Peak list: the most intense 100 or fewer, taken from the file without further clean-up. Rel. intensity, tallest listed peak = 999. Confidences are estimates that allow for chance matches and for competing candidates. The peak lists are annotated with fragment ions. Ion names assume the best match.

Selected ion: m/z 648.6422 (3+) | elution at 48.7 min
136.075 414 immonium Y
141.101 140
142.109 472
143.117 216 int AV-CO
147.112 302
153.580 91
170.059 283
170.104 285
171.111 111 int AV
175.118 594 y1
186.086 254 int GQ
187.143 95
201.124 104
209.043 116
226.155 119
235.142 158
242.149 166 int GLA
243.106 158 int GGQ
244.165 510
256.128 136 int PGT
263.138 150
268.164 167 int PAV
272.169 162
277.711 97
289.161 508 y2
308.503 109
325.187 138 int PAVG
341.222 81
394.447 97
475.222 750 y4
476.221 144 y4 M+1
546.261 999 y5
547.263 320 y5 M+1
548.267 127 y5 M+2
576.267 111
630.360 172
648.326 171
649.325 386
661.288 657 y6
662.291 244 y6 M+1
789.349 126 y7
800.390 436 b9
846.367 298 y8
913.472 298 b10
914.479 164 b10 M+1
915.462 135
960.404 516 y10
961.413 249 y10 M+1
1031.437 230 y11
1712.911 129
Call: YPGTPAVGGLAGGGQDAGENR (prob. 0.99)
PTMs: none | Monoisotopic mass: 1942.9133 Da | Mass error: -4.4 ppm | Cleavages seen: 10 of 20 | Taxon: Nitrospira moscoviensis | Order not fixed by the main ion series: Y1-G9, G18-E19

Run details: organism=Nitrospira moscoviensis. Conditions of this sample: run type: fraction series; strain: M-1; genome: NZ_CP011801.1; material: cells; medium: NOB mineral salts medium with nitrite; setting: membrane bioreactor, steady state; extract: soluble protein fraction, high pH reversed-phase fractionated; fraction: high pH fraction 3. Digested with trypsin. Recorded on Q Exactive.